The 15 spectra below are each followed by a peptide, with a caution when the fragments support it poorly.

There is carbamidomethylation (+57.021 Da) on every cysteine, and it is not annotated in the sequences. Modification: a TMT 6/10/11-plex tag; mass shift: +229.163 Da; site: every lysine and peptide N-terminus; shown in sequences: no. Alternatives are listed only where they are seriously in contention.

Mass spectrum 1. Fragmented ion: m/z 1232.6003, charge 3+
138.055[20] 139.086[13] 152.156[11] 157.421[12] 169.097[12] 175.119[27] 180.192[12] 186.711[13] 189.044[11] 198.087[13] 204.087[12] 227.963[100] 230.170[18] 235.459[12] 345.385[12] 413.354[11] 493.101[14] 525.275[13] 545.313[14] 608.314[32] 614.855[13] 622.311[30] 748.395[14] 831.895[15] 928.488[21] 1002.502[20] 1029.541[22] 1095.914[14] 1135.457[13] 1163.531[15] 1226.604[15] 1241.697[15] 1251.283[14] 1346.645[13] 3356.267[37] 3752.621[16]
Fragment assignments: -
Potential peptides: none found

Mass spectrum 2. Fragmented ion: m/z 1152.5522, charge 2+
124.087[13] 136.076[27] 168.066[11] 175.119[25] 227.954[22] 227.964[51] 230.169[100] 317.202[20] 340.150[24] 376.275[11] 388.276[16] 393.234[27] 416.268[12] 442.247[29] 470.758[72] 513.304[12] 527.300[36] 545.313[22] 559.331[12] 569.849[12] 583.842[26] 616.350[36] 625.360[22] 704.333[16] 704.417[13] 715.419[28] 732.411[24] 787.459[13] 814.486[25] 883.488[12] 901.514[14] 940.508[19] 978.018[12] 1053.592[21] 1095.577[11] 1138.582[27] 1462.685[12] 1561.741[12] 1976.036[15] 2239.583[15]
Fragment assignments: -
Potential peptides: no reliable match

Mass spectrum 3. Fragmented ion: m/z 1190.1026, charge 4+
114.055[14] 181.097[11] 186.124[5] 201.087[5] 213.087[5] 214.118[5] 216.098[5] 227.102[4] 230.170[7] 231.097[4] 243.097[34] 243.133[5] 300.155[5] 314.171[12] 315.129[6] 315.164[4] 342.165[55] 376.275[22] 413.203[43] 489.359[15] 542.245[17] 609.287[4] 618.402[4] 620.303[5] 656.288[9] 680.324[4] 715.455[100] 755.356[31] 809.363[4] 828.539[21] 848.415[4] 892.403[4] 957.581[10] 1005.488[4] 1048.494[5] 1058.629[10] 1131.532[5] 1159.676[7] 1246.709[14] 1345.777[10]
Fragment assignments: -
Potential peptides: no confident match

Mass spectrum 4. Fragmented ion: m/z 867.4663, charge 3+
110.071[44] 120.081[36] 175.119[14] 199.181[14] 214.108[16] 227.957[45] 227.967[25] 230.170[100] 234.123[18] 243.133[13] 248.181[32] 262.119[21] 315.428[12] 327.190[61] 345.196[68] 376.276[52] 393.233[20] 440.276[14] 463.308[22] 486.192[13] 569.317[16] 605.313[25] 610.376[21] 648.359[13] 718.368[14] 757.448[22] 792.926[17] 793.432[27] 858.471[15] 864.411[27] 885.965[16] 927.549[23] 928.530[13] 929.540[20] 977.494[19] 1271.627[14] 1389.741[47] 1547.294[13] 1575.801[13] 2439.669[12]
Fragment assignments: -
Potential peptides: unknown

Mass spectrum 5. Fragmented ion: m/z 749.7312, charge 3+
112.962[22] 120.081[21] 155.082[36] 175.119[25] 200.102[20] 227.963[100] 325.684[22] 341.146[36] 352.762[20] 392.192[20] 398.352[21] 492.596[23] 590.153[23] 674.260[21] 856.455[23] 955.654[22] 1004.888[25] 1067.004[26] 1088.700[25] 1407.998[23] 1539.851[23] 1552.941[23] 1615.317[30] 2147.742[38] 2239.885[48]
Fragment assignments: -
Potential peptides: no reliable match

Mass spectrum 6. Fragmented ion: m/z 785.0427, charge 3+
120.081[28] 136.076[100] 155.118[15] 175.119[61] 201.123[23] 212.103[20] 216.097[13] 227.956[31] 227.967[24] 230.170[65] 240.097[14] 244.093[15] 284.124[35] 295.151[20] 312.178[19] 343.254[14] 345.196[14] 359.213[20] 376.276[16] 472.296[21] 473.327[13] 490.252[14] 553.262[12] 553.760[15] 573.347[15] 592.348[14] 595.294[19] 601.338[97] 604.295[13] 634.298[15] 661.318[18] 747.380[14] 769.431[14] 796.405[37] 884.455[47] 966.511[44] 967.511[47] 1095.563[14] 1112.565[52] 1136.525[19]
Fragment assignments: 175.119: y1 +R, 634.298: y5, 747.380: y6 +L, 490.252: b2 +ME, 604.295: b3 +N, 661.318: b4 +G, 230.170: tag ion
Potential peptides:
1) MENGQSQTIQEMLGCIER, high, 90%
Cleavages seen: 6 of 17
Protein: Eukaryotic translation initiation factor 3 subunit K (eIF3k, Q9W2D9)
Residues the ladder does not order: M1-E2, Q5-M12, G14-E17

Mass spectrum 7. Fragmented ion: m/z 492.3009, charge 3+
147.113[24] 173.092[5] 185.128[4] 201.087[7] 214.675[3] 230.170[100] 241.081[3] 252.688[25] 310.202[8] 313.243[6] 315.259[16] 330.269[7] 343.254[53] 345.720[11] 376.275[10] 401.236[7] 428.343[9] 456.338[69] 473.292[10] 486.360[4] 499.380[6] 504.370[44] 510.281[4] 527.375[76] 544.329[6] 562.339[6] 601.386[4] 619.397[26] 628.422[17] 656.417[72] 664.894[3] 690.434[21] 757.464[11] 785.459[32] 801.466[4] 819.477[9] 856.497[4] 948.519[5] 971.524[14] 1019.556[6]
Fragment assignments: -
Potential peptides: no reliable match

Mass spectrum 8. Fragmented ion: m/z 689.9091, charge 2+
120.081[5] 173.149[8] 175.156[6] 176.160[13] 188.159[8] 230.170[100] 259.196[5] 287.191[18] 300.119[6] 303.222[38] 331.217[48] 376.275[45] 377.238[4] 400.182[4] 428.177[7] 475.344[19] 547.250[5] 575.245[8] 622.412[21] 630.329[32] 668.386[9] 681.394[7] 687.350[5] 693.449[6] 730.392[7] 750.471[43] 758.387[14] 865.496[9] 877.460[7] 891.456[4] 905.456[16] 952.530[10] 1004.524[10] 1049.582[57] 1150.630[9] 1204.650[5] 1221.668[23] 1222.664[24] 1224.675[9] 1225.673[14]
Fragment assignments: 376.275: y1 +K, 681.394: p-NH3^2, 120.081: F immonium, 230.170: tag ion
Potential peptides:
1) AQVEFAQK, very low, 25%
2) TPSFNQVK, very low, 10%
3) another sequence or form, moderate, 65%

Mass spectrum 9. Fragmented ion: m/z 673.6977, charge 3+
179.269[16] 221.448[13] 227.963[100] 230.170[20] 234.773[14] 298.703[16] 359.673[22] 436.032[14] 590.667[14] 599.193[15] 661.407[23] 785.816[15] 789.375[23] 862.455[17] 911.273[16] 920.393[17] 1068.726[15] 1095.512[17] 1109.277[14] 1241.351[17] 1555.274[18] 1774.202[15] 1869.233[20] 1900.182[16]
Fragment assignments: 661.407: y4, 789.375: b5, 230.170: tag ion
Potential peptides:
1) EACQAVDEILGDLK, low, 60%
2) another sequence or form, low, 40%

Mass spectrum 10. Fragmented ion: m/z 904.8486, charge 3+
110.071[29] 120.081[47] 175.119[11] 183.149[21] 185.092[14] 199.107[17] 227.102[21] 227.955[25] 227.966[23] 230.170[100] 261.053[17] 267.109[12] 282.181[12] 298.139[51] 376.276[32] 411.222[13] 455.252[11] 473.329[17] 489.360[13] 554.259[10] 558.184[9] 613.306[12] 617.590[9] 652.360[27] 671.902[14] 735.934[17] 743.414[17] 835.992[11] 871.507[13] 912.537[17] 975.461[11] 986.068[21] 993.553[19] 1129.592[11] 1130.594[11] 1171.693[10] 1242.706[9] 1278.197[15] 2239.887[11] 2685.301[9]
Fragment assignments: 175.119: y1 +R, 1129.592: y10, 743.414: b5, 671.902: b8^2 +KLE, 735.934: b9^2 +Q, 835.992: b11^2 +LS, 871.507: b12^2 +A, 230.170: tag ion, 1130.594: y10 13C
Potential peptides:
1) GEVLDKLEQLSAENLQLQAR, high, 90%
Cleavages seen: 7 of 19
Protein: Protein lava lamp (lva, Q8MSS1)
Residues the ladder does not order: G1-D5, K6-E8, E13-A19

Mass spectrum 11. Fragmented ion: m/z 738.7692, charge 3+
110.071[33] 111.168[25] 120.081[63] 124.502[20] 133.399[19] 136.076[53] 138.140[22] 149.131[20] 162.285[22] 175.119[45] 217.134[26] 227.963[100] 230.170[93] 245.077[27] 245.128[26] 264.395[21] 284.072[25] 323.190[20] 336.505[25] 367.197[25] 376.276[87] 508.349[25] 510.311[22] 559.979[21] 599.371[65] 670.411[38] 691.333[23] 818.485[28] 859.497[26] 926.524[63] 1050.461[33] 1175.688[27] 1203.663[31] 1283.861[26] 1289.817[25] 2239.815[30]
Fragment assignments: 376.276: y1 +K, 818.485: y5, 1175.688: y8 +PFL, 599.371: b3 +QLQ, 670.411: b4 +A, 926.524: b6 +QQ, 120.081: F immonium, 230.170: tag ion
Potential peptides:
1) QLQAQQIPFLEEAIK, high, 85%
2) another sequence or form, very low, 15%
Cleavages seen: 6 of 14
Protein: Small ribosomal subunit protein uS15m (bonsai, Q8WTC1)
Residues the ladder does not order: Q1-Q3, P8-L10, E11-I14

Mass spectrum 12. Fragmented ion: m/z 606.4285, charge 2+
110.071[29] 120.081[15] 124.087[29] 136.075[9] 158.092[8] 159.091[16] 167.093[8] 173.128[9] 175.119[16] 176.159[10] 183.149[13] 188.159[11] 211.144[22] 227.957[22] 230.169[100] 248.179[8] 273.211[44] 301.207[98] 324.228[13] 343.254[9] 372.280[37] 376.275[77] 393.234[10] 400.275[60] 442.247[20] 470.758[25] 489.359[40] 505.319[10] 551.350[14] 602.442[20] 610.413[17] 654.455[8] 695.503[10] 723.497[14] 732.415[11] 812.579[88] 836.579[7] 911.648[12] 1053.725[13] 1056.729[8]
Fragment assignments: 376.275: y1 +K, 489.359: y2 +L, 602.442: y3 +I, 812.579: y5 +PL, 911.648: y6 +V, 301.207: b1 +A, 400.275: b2 +V, 610.413: b4 +PL, 723.497: b5 +I, 836.579: b6 +L, 273.211: a1, 372.280: a2, 695.503: a5, 183.149: int. PL-CO, 211.144: int. PL, 324.228: int. PLI, 230.169: tag ion
Potential peptides:
1) AVPLILK, moderate, 65%
2) another sequence or form, very low, 35%

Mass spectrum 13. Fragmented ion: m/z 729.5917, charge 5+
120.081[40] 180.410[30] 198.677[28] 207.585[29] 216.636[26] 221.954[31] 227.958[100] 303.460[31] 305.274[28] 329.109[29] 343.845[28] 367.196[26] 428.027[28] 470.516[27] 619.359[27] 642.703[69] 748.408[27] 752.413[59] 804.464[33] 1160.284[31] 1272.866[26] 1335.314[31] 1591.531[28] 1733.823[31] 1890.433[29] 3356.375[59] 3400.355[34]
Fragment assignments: -
Potential peptides: no peptide assigned

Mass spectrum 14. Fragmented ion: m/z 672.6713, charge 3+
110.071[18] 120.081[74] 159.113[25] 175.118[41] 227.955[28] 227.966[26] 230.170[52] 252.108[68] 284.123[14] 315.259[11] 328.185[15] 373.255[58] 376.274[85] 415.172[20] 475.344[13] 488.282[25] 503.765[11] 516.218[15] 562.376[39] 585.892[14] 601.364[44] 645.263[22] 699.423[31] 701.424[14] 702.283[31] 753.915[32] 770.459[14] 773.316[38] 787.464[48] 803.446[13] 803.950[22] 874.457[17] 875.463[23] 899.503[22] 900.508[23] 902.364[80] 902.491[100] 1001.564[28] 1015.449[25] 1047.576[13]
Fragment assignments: -
Potential peptides: no peptide assigned

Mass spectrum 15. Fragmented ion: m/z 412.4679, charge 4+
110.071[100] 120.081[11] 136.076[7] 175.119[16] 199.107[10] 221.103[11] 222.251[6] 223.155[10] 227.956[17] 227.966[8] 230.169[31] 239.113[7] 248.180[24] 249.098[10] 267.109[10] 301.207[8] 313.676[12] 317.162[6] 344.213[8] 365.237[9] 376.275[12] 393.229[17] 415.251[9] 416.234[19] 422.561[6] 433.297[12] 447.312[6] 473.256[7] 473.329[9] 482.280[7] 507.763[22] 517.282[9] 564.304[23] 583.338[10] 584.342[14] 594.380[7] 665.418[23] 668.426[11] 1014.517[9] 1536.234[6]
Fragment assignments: -
Potential peptides: not identified

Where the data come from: The specimen is from Drosophila melanogaster. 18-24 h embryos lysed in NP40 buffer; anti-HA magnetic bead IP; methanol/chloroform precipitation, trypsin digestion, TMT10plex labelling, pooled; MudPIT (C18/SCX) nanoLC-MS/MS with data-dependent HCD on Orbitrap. Sample details: material: embryos; time: 18-24 h after egg laying; extract: anti-HA immunoprecipitation; mixed conditions: BRWD3-HA IP and Oregon-R control IP, 3 replicates each. Proteolytic enzyme: trypsin. Fragment spectra were generated by HCD and measured on Orbitrap Fusion.